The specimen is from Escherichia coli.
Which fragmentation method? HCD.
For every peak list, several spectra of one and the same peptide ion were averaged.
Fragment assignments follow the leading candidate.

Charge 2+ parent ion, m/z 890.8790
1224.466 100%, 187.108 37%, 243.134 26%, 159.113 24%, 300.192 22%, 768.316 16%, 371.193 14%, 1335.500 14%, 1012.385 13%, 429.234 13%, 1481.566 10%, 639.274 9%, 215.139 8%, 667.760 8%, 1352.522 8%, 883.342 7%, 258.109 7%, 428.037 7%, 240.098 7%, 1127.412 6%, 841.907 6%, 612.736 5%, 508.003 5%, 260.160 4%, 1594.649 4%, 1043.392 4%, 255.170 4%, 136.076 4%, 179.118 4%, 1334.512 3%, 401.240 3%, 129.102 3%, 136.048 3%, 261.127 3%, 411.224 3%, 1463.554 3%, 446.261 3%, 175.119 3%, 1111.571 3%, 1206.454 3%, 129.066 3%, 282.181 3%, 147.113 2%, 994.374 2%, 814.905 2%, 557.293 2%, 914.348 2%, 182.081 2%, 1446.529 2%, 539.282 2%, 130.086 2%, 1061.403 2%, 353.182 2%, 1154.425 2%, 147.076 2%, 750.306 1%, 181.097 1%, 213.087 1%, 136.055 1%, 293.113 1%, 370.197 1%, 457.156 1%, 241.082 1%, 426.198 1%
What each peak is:
mz,ion
182.081,y1+
639.274,y5+
768.316,y6+
883.342,y7+
1012.385,y8+
1127.412,y9+
1224.466,y10+
612.736,y10++
1352.522,y11+
1481.566,y12+
1594.649,y13+
187.108,b2+
300.192,b3+
429.234,b4+
557.293,b5+
293.113,y2-H2O+
750.306,y6-H2O+
994.374,y8-H2O+
1206.454,y10-H2O+
1334.512,y11-H2O+
1335.500,y11-NH3+
667.760,y11-H2O++
1463.554,y12-H2O+
282.181,b3-H2O+
411.224,b4-H2O+
539.282,b5-H2O+
159.113,a2+
401.240,a4+
213.087,PD internal
215.139,LE-CO internal
240.098,EQ-H2O internal
243.134,LE internal
258.109,EQ internal
353.182,LEQ-H2O internal
371.193,LEQ internal
457.156,PDED internal
136.076,Y immonium
Match: SVLEQPDEDEGRDEY, very high
Calculated monoisotopic mass: 1779.7435 Da | Explained intensity: 84% | Species: Escherichia coli | Order taken from the database: S1-V2, G11-E14